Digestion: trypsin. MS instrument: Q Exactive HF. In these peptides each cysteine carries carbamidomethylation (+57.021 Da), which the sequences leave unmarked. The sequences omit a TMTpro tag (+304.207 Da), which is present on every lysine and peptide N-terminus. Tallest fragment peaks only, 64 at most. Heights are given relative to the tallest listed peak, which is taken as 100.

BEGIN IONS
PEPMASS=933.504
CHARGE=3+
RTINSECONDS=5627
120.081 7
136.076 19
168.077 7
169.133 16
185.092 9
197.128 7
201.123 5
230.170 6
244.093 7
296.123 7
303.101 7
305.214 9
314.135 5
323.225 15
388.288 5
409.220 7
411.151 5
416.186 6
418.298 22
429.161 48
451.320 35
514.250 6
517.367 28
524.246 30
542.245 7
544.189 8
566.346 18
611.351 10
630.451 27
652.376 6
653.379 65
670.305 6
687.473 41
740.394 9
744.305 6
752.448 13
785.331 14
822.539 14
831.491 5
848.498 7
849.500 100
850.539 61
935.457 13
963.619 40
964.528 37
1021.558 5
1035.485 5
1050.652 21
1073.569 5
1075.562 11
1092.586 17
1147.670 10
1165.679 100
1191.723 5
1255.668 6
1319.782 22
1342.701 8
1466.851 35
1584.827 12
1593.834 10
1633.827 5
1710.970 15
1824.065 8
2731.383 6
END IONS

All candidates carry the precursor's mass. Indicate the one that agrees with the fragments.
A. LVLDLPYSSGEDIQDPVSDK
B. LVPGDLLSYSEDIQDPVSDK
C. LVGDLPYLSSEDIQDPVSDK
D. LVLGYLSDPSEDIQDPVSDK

D fits best.

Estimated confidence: 99%
Marked peaks: [(136.076, "imm Y"), (169.133, "int(PV-CO)"), (185.092, "int(PS)"), (197.128, "int(PV)"), (201.123, "int(LS)"), (244.093, "int(QD)"), (296.123, "int(PSE-H2O)"), (305.214, "whole tag"), (314.135, "int(PSE)"), (418.298, "b1"), (429.161, "int(DPSE)"), (451.320, "y1"), (517.367, "b2"), (542.245, "int(PSEDI)"), (566.346, "y2"), (630.451, "b3"), (653.379, "y3"), (670.305, "int(PSEDIQ)"), (687.473, "b4"), (752.448, "y4"), (822.539, "a5"), (831.491, "y5-H2O"), (849.500, "y5"), (850.539, "b5"), (963.619, "b6"), (964.528, "y6"), (1050.652, "b7"), (1075.562, "y7-NH3"), (1092.586, "y7"), (1147.670, "b8-H2O"), (1165.679, "b8"), (1593.834, "b12"), (1633.827, "y12")]